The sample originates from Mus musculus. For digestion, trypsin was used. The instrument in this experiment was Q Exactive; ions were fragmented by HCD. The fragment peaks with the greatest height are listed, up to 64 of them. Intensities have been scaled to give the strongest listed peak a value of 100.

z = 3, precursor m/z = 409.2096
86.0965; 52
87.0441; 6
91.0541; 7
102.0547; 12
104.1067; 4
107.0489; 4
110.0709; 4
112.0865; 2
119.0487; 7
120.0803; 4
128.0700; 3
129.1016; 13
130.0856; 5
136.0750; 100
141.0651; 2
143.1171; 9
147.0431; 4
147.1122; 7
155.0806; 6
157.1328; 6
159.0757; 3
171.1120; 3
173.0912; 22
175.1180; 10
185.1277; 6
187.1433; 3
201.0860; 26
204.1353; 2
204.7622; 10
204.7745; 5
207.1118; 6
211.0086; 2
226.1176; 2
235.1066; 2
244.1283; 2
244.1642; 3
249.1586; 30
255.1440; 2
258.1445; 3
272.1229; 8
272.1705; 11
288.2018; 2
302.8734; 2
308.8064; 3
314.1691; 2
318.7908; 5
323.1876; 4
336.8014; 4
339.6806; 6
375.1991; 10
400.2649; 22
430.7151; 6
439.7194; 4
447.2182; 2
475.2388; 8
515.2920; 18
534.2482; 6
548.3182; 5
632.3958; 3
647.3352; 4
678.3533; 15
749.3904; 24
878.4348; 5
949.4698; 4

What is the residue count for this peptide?
10 residues.

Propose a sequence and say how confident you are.
- YIAQ[Deamidated]AYDKPR | almost certain, 99%

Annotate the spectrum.
175.1180 y1 | 272.1705 y2 | 400.2649 y3 | 515.2920 y4 | 678.3533 y5 | 339.6806 y5++ | 749.3904 y6 | 375.1991 y6++ | 878.4348 y7 | 439.7194 y7++ | 949.4698 y8 | 475.2388 y8++ | 255.1440 y2-NH3 | 430.7151 y7-H2O++ | 249.1586 a2 | 157.1328 internal IA-CO | 173.0912 internal AQ[Deamidated]-CO | 185.1277 internal IA | 201.0860 internal AQ[Deamidated] | 207.1118 internal AY-CO | 235.1066 internal AY | 244.1283 internal DK | 272.1229 internal AQ[Deamidated]A | 314.1691 internal IAQ[Deamidated] | 86.0965 imm. L/I | 112.0865 imm. R-NH3 | 136.0750 imm. Y

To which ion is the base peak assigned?
The peak at m/z 136.0750 is assigned to imm. Y, which represents the immonium ion of tyrosine.

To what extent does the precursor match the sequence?
-5.6 ppm, based on a calculated m/z of 409.2119.